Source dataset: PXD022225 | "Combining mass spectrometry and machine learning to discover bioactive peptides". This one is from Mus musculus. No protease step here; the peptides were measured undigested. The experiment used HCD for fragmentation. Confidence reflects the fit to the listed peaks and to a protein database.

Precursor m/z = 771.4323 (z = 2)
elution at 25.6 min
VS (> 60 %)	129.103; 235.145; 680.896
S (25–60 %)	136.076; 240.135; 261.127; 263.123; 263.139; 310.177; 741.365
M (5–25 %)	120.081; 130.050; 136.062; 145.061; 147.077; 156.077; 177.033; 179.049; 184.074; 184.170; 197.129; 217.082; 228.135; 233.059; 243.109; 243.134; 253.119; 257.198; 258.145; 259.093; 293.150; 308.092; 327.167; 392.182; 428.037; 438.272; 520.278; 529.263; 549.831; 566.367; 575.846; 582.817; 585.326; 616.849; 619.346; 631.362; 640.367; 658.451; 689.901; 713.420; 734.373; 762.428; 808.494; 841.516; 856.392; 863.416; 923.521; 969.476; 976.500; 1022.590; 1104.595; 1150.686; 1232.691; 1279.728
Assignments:
- b11^2, 680.896
- a2, 235.145
- y2, 310.177
- int. EK-H2O, 240.135
- imm. Y, 136.076
- b2, 263.139
- int. KK, 257.198
- y3, 438.272
- y10^2, 640.367
- y11^2, 689.901
- y8, 1022.590
- b10, 1232.691
- b5, 619.346
- b9, 1104.595
- b10^2, 616.849
- b8, 976.500
- b6, 734.373
- y7, 923.521
- int. EK, 258.145
- b3, 392.182
- y9^2, 575.846
- y6, 808.494
- precursor-H2O^2, 762.428
- y10, 1279.728
- y10-H2O^2, 631.362
- b7, 863.416
- int. EL, 243.134
- y4, 566.367
- y9, 1150.686
- b4, 520.278
- y2-NH3, 293.150
Likeliest peptide: YVEKVDELKKKY, probability 0.99
Formula: C72H116N16O21
Monoisotopic mass: 1540.8501 Da
Mass error: -0.0 ppm
Backbone bonds with an ion: 11 of 11
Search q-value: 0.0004
Protein match: Acyl-CoA-binding protein (Dbi, P31786)
Protein positions: 74-85
Taxon: Mus musculus
Residues whose order the peaks leave open: none